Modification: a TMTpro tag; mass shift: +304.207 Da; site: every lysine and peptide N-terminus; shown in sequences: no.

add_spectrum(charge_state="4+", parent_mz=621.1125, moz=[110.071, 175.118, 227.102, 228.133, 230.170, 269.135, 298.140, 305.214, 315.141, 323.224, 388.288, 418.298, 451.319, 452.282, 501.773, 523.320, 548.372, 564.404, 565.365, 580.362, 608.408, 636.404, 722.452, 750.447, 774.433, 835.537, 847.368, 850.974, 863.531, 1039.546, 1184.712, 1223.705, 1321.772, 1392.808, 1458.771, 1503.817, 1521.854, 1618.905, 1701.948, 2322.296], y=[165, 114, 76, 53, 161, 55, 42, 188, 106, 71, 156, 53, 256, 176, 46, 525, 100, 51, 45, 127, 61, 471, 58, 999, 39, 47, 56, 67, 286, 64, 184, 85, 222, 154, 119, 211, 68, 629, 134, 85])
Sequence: FAINIPEAHKGDEK - confident
PTMs: only the fixed ones
Elemental formula: C94[13C]21H184N22[15N]6O31
Calculated mass: 2480.4209 Da
Intensity explained: 72%
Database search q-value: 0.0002
Source protein: E3 ubiquitin-protein ligase listerin (Ltn1, Q6A009)
Residues: 541-554
Protein's organism: Mus musculus
Order taken from the database: K10-D12
What each peak is:
- immonium H, 110.07
- int PE, 227.10
- int IN, 228.13
- int PEA, 298.14
- tag ion, 305.21
- y1, 451.32
- b1, 452.28
- b2, 523.32
- y2, 580.36
- a3, 608.41
- b3, 636.40
- a4, 722.45
- b4, 750.45
- a5, 835.54
- b5, 863.53
- y5, 1184.71
- y6, 1321.77
- y7, 1392.81
- y8, 1521.85
- y9, 1618.91

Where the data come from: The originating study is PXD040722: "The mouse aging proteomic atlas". The material is from Mus musculus. Recorded for this sample: strain: C57BL/6J; genotype: wild type; mixed in run: ages 6, 15, 24 and 30 months. Proteins were digested with trypsin. Spectra from Orbitrap Fusion Lumos.